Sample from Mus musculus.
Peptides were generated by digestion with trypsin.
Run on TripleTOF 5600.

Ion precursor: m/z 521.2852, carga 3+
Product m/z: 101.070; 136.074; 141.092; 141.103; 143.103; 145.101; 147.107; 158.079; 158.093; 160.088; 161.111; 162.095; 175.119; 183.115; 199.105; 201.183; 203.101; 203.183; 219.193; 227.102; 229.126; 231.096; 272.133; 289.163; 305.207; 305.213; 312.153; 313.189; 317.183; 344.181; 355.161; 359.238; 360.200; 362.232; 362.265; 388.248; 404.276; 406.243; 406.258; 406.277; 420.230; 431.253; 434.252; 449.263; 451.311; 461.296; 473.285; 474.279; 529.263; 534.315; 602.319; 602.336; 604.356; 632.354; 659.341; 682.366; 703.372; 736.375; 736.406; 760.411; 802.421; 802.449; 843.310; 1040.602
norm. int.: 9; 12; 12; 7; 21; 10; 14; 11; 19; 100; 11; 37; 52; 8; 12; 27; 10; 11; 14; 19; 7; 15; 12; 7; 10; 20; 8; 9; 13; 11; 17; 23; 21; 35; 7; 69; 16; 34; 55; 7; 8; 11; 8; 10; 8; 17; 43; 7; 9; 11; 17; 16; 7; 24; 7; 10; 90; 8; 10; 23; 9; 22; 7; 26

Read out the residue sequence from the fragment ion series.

The precursor at m/z 521.2852, charge 3+, has a neutral mass of 1560.834 Da.

y ladder, read from the C-terminal end, beginning with water plus a proton (19.018):
y1 175.119: +156.101 = R
y2 289.163: +114.044 = N
y3 360.200: +71.037 = A
y4 473.285: +113.085 = L/I
y5 602.319: +129.034 = E
y6 703.372: +101.053 = T
y7 802.449: +99.077 = V
Last y ion to whole peptide (MH+): 759.39 = an unread stretch

The b series goes from the N-terminus, and its starting value is a proton (1.007):
b1 406.258: +405.251 = T with the terminal +304.21
b3 632.354: +226.096 = a gap (could be E + P, in either order)
b4 760.411: +128.057 = Q

These steps get as far as (itraq8)-T<226.096>QVTELANR, leaving the gaps open. Leu and Ile weigh the same, so both are written L.

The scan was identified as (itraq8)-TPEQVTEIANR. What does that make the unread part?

226.096 = PE (calculated 226.095)
Peptide mass: 1560.841 Da (calculated).

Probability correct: 0.99
Explained peaks: 101.070 imm Q, 158.093 y1-NH3, 175.119 y1, 272.133 y2-NH3, 289.163 y2, 305.213 whole tag, 344.181 internal TEI, 355.161 internal PEQ, 360.200 y3, 406.258 b1, 473.285 y4, 602.319 y5, 604.356 a3, 632.354 b3, 703.372 y6, 760.411 b4, 802.449 y7